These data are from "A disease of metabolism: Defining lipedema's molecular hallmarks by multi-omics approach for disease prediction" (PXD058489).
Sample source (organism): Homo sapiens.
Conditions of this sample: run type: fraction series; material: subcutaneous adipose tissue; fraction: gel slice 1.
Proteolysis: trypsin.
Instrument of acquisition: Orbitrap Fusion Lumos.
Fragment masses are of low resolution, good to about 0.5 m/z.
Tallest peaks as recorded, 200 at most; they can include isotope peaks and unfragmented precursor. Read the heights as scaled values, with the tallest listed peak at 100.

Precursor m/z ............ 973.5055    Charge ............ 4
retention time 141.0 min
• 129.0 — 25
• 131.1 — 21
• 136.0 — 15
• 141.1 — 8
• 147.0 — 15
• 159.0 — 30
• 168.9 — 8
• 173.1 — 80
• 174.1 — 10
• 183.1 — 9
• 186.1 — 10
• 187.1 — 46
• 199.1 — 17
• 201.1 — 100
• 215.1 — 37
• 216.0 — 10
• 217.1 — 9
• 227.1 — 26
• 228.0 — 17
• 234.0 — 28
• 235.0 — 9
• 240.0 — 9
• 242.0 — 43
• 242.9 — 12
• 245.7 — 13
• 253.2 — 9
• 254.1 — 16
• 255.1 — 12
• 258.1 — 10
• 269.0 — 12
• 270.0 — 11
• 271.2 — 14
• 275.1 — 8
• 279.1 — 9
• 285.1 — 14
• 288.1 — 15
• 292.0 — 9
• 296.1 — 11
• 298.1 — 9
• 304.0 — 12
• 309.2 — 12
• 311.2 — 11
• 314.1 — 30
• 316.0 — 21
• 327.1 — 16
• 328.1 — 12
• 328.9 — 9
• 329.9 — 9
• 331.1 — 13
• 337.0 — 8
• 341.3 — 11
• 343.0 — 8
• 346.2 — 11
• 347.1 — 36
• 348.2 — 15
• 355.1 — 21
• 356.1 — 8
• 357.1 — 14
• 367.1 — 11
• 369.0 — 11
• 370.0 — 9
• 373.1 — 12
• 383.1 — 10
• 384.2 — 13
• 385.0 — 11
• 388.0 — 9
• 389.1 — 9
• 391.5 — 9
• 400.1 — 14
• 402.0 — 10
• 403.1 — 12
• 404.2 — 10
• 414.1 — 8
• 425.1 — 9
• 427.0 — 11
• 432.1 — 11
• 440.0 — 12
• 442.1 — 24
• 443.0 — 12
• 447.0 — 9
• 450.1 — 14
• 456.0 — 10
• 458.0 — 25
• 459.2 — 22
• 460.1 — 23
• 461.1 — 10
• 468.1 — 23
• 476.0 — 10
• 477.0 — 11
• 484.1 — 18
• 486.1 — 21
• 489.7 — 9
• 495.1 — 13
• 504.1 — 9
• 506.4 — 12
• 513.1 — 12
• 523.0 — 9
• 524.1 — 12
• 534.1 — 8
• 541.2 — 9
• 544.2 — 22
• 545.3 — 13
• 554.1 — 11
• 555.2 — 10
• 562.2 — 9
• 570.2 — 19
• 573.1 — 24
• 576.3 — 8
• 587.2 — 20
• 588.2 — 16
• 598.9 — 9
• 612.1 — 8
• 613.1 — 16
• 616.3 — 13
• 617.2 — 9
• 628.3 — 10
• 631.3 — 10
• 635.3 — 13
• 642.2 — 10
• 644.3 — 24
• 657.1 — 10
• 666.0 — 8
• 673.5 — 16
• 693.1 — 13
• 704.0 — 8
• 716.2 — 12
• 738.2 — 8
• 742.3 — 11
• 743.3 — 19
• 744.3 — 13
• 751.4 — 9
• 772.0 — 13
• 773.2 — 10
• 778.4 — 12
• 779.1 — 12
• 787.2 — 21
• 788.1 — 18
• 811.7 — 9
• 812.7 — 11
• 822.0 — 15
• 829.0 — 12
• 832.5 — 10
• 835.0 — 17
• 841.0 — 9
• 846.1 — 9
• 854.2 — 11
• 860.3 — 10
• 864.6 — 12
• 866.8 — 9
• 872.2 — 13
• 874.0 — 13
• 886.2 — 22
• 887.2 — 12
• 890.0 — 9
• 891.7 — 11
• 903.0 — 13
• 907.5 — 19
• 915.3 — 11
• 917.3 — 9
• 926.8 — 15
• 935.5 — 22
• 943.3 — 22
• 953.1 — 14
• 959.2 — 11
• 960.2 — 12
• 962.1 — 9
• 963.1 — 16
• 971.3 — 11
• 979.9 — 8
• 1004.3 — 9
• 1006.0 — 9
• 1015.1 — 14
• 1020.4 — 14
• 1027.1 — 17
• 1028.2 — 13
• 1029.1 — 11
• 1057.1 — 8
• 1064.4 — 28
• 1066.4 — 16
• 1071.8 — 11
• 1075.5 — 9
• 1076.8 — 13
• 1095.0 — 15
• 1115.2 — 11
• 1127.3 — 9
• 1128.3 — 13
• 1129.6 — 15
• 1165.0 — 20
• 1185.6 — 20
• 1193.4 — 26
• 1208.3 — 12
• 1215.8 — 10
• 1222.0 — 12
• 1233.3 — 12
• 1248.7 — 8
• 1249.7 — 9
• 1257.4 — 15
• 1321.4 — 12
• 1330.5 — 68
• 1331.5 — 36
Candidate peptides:
1) SLLQYGGSAN[+0.9840]AESVQGVTPLHLAAQEGHAEMVALLLSK, low, 45%
2) SLLQYGGSANAESVQGVTPLHLAAQ[+0.9840]EGHAEMVALLLSK, very low, 20%
3) SLLQYGGSANAESVQ[+0.9840]GVTPLHLAAQEGHAEMVALLLSK, very low, 10%
4) SLLQ[+0.9840]YGGSANAESVQGVTPLHLAAQEGHAEMVALLLSK, very low, 5%
Taxon: Homo sapiens
Precursor neutral mass: 3889.993 Da
Interpreted peaks, assuming the first:
- y1-H2O, 129.0
- imm(Y), 136.0
- y1, 147.0
- a2, 173.1
- b2, 201.1
- y2, 234.0
- b3-H2O, 296.1
- b3, 314.1
- y3, 347.1
- b4-NH3, 425.1
- b4, 442.1
- y4, 460.1
- b5-H2O, 587.2
- y6, 644.3
- y7, 743.3
- y20^2, 1064.4
- y21^2, 1115.2